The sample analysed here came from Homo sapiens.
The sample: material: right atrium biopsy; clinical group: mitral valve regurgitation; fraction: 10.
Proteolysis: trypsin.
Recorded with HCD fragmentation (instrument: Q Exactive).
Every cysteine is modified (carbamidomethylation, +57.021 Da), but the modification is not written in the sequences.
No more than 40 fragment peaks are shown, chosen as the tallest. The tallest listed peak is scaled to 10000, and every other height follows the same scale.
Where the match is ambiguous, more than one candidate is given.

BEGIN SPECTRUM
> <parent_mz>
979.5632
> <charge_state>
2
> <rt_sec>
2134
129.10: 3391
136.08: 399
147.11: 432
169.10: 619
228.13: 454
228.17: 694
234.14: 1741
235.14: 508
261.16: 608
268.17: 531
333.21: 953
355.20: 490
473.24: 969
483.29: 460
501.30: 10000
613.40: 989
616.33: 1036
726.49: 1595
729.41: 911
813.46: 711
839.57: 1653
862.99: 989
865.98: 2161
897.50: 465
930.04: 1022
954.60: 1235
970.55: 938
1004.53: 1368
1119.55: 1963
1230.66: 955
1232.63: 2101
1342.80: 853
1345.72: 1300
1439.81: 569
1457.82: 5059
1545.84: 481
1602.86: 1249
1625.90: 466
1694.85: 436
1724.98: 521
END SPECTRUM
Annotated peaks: y1-H2O 129.10 | y1 147.11 | int PA 169.10 | b2 228.17 | y2 234.14 | int PAV 268.17 | y3 333.21 | int PAVS 355.20 | b5-NH3 483.29 | y5 501.30 | b6 613.40 | y6 616.33 | b7 726.49 | y7 729.41 | b16++ 813.46 | b8 839.57 | b17++ 862.99 | y17++ 865.98 | b18-H2O++ 897.50 | b9 954.60 | precursor-H2O++ 970.55 | y10 1004.53 | y11 1119.55 | y12 1232.63 | b13 1342.80 | y13 1345.72 | b14-H2O 1439.81 | b14 1457.82 | y15 1545.84 | y16 1602.86 | b16 1625.90 | b17 1724.98
ID: VKKGSLLIDSSTIDPAVSK 99%
Mass error: +1.2 ppm | Matched intensity: 90% | Cleavages seen: 13 of 18 | Source protein: 3-hydroxyisobutyrate dehydrogenase, mitochondrial (HIBADH, P31937) | Protein positions: 123-141 | Organism: Homo sapiens | Observed mass: 1957.112 Da | Stretches of unproven order: V1-K2, S5-L6, S10-T12, P15-A16